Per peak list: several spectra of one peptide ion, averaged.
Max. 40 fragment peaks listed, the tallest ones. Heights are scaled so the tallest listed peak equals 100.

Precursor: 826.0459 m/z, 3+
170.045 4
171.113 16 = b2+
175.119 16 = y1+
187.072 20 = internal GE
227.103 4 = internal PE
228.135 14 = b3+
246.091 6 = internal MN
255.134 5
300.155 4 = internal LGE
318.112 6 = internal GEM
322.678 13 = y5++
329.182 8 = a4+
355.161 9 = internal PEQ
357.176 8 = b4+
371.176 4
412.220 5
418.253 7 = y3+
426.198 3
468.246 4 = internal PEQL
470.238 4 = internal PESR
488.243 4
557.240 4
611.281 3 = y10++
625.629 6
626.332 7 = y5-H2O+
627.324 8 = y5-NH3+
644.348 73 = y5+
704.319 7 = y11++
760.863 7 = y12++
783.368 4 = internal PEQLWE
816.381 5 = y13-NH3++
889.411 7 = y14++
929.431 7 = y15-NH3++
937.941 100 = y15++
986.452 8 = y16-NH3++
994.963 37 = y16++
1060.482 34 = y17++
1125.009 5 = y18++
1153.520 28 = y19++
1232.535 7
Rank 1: GLGEMNPEQLWETTMDPESRR, secure
PTMs: none
Formula: C103H162N30O37S2
Calculated monoisotopic mass: 2475.1159 Da
Share of listed intensity explained: 92%
From protein: DNA gyrase subunit B (gyrB, P0AES6)
Protein's organism: Escherichia coli
Order taken from the database: G1-L2, E8-Q9, E12-D16, P17-E18, S19-R20

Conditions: The sample comes from Escherichia coli. Which fragmentation method? HCD.